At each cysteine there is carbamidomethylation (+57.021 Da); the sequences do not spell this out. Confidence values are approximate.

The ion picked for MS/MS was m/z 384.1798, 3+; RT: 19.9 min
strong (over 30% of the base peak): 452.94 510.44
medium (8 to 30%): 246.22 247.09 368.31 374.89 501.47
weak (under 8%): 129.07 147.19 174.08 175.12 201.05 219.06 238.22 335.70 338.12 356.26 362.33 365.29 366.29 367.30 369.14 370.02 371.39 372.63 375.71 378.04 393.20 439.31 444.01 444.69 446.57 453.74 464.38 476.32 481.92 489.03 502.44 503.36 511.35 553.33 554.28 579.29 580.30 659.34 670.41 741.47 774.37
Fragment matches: y2 at 246.22; y7++ at 371.39; y8++ at 452.94; y9++ at 510.44; b2 at 247.09; y7-H2O++ at 362.33; y9-H2O++ at 501.47; a2 at 219.06
Interpretation: MDYAGHTEVK (99%)
Modifications: none; Formula: C49H75N13O17S; Theoretical neutral mass: 1149.5125 Da; Matched intensity: 61%; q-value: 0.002; Species: Mycobacterium tuberculosis; Precursor neutral mass: 1149.518 Da; Order not fixed by the main ion series: A4-E8, V9-K10

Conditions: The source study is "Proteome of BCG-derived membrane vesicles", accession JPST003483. The sample derives from Mycobacterium tuberculosis variant bovis BCG. Recorded for this sample: strain: BCG; material: membrane vesicles; extract: SDS-PAGE in-gel tryptic digest. Digestion enzyme: trypsin. These spectra were measured on LTQ Orbitrap Velos Pro. Fragment m/z values are accurate only to about 0.5.